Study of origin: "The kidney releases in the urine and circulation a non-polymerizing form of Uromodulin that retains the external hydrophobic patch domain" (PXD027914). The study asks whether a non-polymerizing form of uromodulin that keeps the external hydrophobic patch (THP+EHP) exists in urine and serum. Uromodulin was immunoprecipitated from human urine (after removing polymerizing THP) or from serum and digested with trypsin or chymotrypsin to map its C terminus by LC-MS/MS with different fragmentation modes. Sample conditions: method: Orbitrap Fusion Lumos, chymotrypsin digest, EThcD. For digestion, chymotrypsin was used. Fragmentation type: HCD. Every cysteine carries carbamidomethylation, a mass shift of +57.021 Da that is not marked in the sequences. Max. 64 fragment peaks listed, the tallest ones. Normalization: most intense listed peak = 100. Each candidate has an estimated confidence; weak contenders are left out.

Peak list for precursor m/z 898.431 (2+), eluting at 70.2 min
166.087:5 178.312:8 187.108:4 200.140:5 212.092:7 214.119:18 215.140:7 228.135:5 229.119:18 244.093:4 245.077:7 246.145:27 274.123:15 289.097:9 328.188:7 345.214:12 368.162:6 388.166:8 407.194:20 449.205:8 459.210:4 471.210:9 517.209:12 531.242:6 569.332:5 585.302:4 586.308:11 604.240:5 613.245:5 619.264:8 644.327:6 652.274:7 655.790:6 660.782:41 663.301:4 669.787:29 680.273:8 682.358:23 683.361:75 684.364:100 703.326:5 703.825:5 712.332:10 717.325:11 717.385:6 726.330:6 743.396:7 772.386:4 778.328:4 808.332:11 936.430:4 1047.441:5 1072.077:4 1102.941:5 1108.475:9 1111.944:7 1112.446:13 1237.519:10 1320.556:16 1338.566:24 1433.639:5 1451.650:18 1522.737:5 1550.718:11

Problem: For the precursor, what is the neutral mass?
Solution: By the relation M = (m/z − 1.00728) × 2, M is 1794.847 Da.

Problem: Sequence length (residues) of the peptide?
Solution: Peptide length = 15 residues.

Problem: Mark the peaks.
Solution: int VN 214.119, int TI 215.140, y2-H2O 228.135, y2-NH3 229.119, int NE 244.093, int N[+0.9840]E 245.077, y2 246.145, b2 274.123, y3-NH3 328.188, y3 345.214, b3 388.166, int N[+0.9840]ETI 459.210, b4 517.209, b10++ 619.264, a5 652.274, b11-H2O++ 660.782, b11++ 669.787, b5 680.273, b12-H2O++ 717.325, b12++ 726.330, b6 808.332, b7 936.430, b9 1108.475, b10 1237.519, b11-H2O 1320.556, b11 1338.566, b12-H2O 1433.639, b12 1451.650, y13 1522.737, b13 1550.718

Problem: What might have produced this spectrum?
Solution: {"LCNEYQKGN[+0.9840]ETIVNL": 0.95}

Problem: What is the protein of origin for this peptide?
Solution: Carboxypeptidase E (CPE, P16870), residues 131 to 145.

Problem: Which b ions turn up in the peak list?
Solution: b2, b3, b4, b5, b6, b7, b9, b10, b11, b12 and b13.

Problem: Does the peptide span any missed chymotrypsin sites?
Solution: 2 left uncut: after L1 and Y5.